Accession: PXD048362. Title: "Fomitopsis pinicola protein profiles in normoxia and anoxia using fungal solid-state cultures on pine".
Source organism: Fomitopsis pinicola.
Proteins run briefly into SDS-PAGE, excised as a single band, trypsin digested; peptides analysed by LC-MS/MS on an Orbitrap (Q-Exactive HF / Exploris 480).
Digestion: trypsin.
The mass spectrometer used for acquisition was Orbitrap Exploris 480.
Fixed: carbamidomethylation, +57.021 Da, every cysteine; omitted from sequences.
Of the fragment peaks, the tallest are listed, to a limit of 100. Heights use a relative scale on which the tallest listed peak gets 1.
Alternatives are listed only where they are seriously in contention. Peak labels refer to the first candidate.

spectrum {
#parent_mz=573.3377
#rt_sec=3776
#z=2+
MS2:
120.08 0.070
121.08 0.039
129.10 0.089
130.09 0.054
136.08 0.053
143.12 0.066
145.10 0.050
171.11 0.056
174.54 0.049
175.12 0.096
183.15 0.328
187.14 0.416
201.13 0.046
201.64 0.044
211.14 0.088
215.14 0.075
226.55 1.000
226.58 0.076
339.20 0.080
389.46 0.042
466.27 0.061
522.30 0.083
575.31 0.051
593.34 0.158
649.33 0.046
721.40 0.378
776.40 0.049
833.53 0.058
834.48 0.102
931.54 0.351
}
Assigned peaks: a2 187.14, y6 721.40, y8 931.54, int. LP-28 183.15, y5 593.34, y7 834.48, y1 175.12, int. LP 211.14, y4 522.30, int. PIQ 339.20, b2 215.14, y8^2 466.27, immonium Y 136.08
First choice: TLPIQAALYR (confidence 99%)
PTMs: none
Error: +0.4 ppm
Backbone bonds with an ion: 6 of 9
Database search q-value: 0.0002
Measured neutral mass: 1144.661 Da
Residues the ladder does not order: T1-L2, A7-Y9